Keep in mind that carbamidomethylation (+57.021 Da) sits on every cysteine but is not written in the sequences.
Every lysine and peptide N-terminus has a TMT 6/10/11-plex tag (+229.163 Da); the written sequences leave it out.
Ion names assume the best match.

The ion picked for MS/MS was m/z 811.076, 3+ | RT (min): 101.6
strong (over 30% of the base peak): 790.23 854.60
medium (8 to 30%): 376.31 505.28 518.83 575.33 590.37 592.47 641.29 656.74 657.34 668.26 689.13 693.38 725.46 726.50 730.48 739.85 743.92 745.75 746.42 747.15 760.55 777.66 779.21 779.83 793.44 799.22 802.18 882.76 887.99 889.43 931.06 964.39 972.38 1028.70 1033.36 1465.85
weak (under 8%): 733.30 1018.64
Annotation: {"376.31": "y(1)", "505.28": "y(2)", "518.83": "b(7)^2", "592.47": "b(8)^2", "656.74": "b(9)^2", "668.26": "y(3)", "725.46": "y(4)", "726.50": "y(4) iso1", "730.48": "b(10)^2", "882.76": "b(13)^2", "964.39": "b(14)^2", "972.38": "y(6)", "1018.64": "b(7)-H2O", "1028.70": "b(15)^2"}
Leading candidate: NHNVTQLFEFCSGYEK
Estimated confidence: 99%
Other candidates: n/a
Chemical formula: C103[13C]8H165N25[15N]2O32S
Bonds covered: 8 of 15
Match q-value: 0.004
From protein: RNA helicase (PAPYR_3459, A0ABQ8UQV3)
Residues: 382-397
Protein's organism: Paratrimastix pyriformis
Precursor neutral mass: 2430.206 Da
Termini: one end was not made by the enzyme

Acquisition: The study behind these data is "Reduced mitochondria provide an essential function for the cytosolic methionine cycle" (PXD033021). Sample from Paratrimastix pyriformis. The sample: material: cells; tmt channels: differential centrifugation subcellular fractions (LOPIT). Proteolysis: trypsin. Fragmentation: CID; instrument: Orbitrap Fusion. Fragment m/z values are accurate only to about 0.5.